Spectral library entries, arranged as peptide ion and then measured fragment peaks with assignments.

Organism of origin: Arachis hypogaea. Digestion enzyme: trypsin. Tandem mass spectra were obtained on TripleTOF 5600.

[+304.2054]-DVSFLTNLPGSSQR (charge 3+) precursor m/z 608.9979
136.077	7	?
138.038	2	?
141.099	2	?
143.104	3	?
155.083	4	internal PG
175.121	7	y1
197.133	2	?
201.183	4	?
216.100	6	internal TN
219.193	4	?
259.098	3	?
305.217	4	tag ion
316.165	8	y6 2+
344.198	2	?
390.216	2	y3
418.298	10	?
420.241	20	b1
451.314	3	?
477.241	4	y4
491.316	3	a2
519.309	12	b2
531.383	5	?
534.268	14	y5
571.289	3	?
588.330	23	b3-H2O
602.423	3	?
606.340	23	b3
613.300	2	y6-H2O
614.289	6	y6-NH3
631.321	100	y6
632.343	3	?
658.319	2	?
683.351	2	?
725.388	2	?
725.416	8	a4
731.468	4	?
735.386	7	b4-H2O
735.416	6	?
744.404	6	y7
752.407	2	?
753.390	6	?
753.415	32	b4
798.370	5	?
858.426	5	?
858.453	6	y8
858.474	2	?
858.490	2	?
866.483	6	b5
866.508	5	?
929.398	3	?
942.465	2	y9-NH3
942.492	2	?
949.495	4	?
949.530	9	b6-H2O
949.557	3	?
959.475	6	y9
959.507	4	?
959.527	2	?
967.540	6	b6
1063.563	3	b7-H2O
1081.546	3	?
1081.592	9	b7
1081.621	3	?
1194.674	4	b8
Conf.: very high

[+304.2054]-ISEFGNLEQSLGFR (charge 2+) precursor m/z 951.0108
138.038	20	?
141.094	19	?
143.105	35	?
147.111	28	?
160.090	22	?
175.117	33	y1
191.109	20	?
197.129	20	?
201.181	54	?
203.190	18	?
204.087	18	?
219.201	20	?
255.085	24	?
259.098	43	?
305.207	39	?
311.160	17	?
365.200	18	?
376.247	17	?
390.312	20	?
418.284	20	?
418.304	83	b1
429.215	16	?
447.196	22	?
450.227	16	?
451.315	64	?
468.218	18	?
496.259	15	?
504.227	21	?
537.309	25	?
552.353	17	?
566.348	19	?
570.261	15	?
605.306	20	?
616.346	16	?
634.373	37	b3
681.366	17	?
707.370	15	?
707.396	19	y6
708.372	18	?
768.420	28	?
795.434	16	?
836.417	17	y7
882.514	20	?
923.486	18	?
934.488	21	b6-H2O
940.492	18	?
959.517	15	?
1029.531	21	?
1075.599	17	?
1094.529	16	?
1120.564	18	y10
1120.597	30	?
1194.637	19	b8
1195.659	25	?
1267.669	65	?
1309.754	22	?
1396.661	17	y12
1397.707	18	?
1483.664	37	?
1483.745	100	y13
1483.791	28	?
1681.878	15	?
1881.981	49	?
1895.003	17	?
Conf.: very high